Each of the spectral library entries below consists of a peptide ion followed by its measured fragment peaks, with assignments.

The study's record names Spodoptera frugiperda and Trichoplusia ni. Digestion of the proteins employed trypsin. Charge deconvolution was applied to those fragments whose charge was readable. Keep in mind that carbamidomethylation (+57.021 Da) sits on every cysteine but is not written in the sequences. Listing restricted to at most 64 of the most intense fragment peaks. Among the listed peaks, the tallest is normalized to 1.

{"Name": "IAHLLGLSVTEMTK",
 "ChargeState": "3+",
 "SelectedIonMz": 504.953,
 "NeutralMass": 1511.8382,
 "mz": [120.081,129.103,130.086,136.076,143.118,147.113,149.045,159.113,167.056,169.052,173.128,187.107,201.123,209.103,230.150,231.097,233.094,239.094,248.161,251.151,260.684,278.114,299.061,301.060,322.188,344.978,345.736,346.976,359.029,361.027,362.140,379.201,407.278,415.039,416.036,417.035,418.995,435.272,463.188,490.232,492.293,503.332,508.245,518.314,520.291,520.363,548.355,577.383,591.281,605.378,609.292,617.380,674.395,690.472,692.414,708.360,718.463,730.466,777.382,787.484,795.391,805.497,845.511,862.408],
 "relInt": [0.113,0.051,0.027,0.072,0.030,0.064,0.069,0.166,0.101,0.025,0.036,0.045,0.036,0.031,0.029,0.095,0.039,0.039,0.126,0.042,0.035,0.076,0.335,0.314,0.238,0.029,0.090,0.064,0.034,0.074,0.036,0.187,0.036,0.046,0.050,0.241,0.065,0.166,0.031,0.042,0.081,0.027,0.137,0.115,0.032,0.032,0.127,0.074,0.034,0.488,1.000,0.105,0.067,0.038,0.065,0.237,0.182,0.097,0.085,0.205,0.375,0.169,0.027,0.027],
 "assignment": ["","y1-H2O","y1-NH3","","","y1","","int. SV-CO","","","int. LS-CO","int. SV","int. LS","int. AH","y2-H2O","int. TE","int. MT","","y2","int. HL","","","","","b3","","","","","","int. TEM","y3","a4","","","","","b4","int. TEMT","y4-H2O","","","y4","","","a5","b5","a6","y5-H2O","b6","y5","","","a7","","y6","b7","","y7-H2O","b8-H2O","y7","b8","",""]}
Estimated confidence: secure

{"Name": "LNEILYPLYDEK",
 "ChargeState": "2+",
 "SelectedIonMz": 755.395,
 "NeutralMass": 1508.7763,
 "mz": [120.080,129.102,136.076,155.082,159.092,173.653,175.120,200.139,200.809,211.109,215.139,228.134,243.135,244.093,313.165,340.152,341.160,357.177,453.233,464.240,470.265,489.235,540.227,554.250,555.271,555.361,557.287,603.257,618.275,634.320,667.337,670.385,725.321,737.819,740.325,764.383,905.335,927.465,1040.531,1090.553,1153.606,1191.233,1282.659,1491.649,1508.648],
 "relInt": [0.022,0.033,0.118,0.031,0.149,0.023,0.049,0.038,0.025,0.047,0.051,0.222,0.049,0.100,0.039,0.115,0.132,0.431,0.046,0.127,0.103,0.139,0.033,0.133,0.035,0.278,0.039,0.049,0.036,0.055,0.033,0.048,0.049,0.061,0.032,0.685,0.035,1.000,0.386,0.036,0.159,0.034,0.088,0.104,0.760],
 "assignment": ["","y1-H2O","Imm-Y","","","","","a2","","b2-NH3","int. EI-CO","b2","int. EI","int. NE","","b3-NH3","","b3","b4-NH3","","b4","int. PLYD","","y4","","","","","int. PLYDE","","","","","","","y6","","","y8","","y9","","y10","",""]}
Estimated confidence: secure

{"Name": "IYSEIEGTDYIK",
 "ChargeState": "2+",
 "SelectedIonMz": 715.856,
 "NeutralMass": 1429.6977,
 "mz": [130.616,136.076,147.113,175.119,185.165,187.145,213.160,215.138,217.081,249.160,254.939,277.155,280.555,326.245,330.166,423.260,447.225,465.243,493.226,691.095,696.355,779.272,807.400,825.405,938.483,991.456,1037.956,1067.519,1154.556,1155.574,1183.858,1217.622,1317.637],
 "relInt": [0.048,0.688,0.125,0.057,0.138,0.059,0.128,0.069,0.096,1.000,0.061,0.327,0.059,0.069,0.088,0.094,0.104,0.072,0.070,0.077,0.403,0.118,0.095,0.729,0.373,0.099,0.105,0.206,0.983,0.561,0.074,0.215,0.597],
 "assignment": ["","Imm-Y","y1","","","","","","int. SE","a2","","b2","","","int. SEI","y3","","","b4","","y6","","y7-H2O","y7","y8","","","y9","y10","","","","y11"]}
Estimated confidence: secure

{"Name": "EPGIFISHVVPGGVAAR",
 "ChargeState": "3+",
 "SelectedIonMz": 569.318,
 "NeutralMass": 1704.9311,
 "mz": [120.081,143.118,155.082,175.119,181.098,199.108,209.092,225.099,233.165,237.135,244.093,311.173,317.189,324.167,338.183,351.203,379.198,382.208,409.258,423.235,437.251,457.258,467.240,473.284,485.251,498.270,526.266,530.305,536.320,556.325,584.320,610.336,627.358,639.351,683.389,726.427,752.410,754.424,796.533,825.496,835.451,845.430,851.476,853.489,863.442,881.456,934.511,962.515,962.552,1049.587,1061.580,1162.670,1309.740,1479.845],
 "relInt": [0.013,0.154,0.013,0.023,0.027,0.011,0.067,0.038,0.014,0.010,0.011,0.012,0.031,0.056,0.026,0.198,0.098,0.015,0.017,0.040,0.029,0.015,0.015,0.038,0.055,0.014,0.063,0.138,0.018,0.069,0.086,0.029,1.000,0.017,0.050,0.212,0.023,0.025,0.028,0.130,0.019,0.047,0.023,0.024,0.120,0.020,0.021,0.177,0.046,0.115,0.078,0.038,0.203,0.068],
 "assignment": ["Imm-F","","int. PG","y1","","a2","b2-H2O","int. SH","","int. HV","","int. VPGG","","int. SHV","int. ISH","","b4-H2O","int. PGGVA","","int. SHVV","int. ISHV","","","y5","int. FISH","","b5-H2O","y6","","","","y7-NH3","y7","b6-H2O","","y8","","","","y9","","","","","b8-H2O","b8","","b9-H2O","y10","y11","b10-H2O","y12","y13","y15"]}
Estimated confidence: secure

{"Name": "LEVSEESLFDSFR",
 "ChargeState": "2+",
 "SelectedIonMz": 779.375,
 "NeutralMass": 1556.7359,
 "mz": [120.081,159.113,175.119,178.235,187.108,199.072,201.123,215.139,217.082,229.118,243.134,259.092,298.141,312.155,316.150,328.115,330.167,342.203,346.127,392.197,409.220,413.205,441.201,524.245,552.304,671.315,784.399,871.432,982.468,1000.477,1111.502,1129.515,1198.535,1216.548,1315.615,1426.694,1444.656],
 "relInt": [0.011,0.011,0.059,0.035,0.048,0.013,0.035,0.323,0.067,0.012,0.583,0.027,0.047,0.012,0.013,0.013,0.012,0.048,0.032,0.011,0.244,0.010,0.029,0.081,0.027,0.209,0.136,0.427,0.042,0.404,0.028,0.331,0.093,1.000,0.540,0.010,0.051],
 "assignment": ["Imm-F","int. VS-CO","y1","","int. VS","int. SE-H2O","int. SL","a2","int. SE","int. EV","b2","int. EE","int. EVS-H2O","int. ESL-H2O","int. EVS","int. SEE-H2O","int. ESL","b3","int. SEE","y3-NH3","y3","","","y4","","y5","y6","y7","y8-H2O","y8","y9-H2O","y9","y10-H2O","y10","y11","","y12"]}
Estimated confidence: secure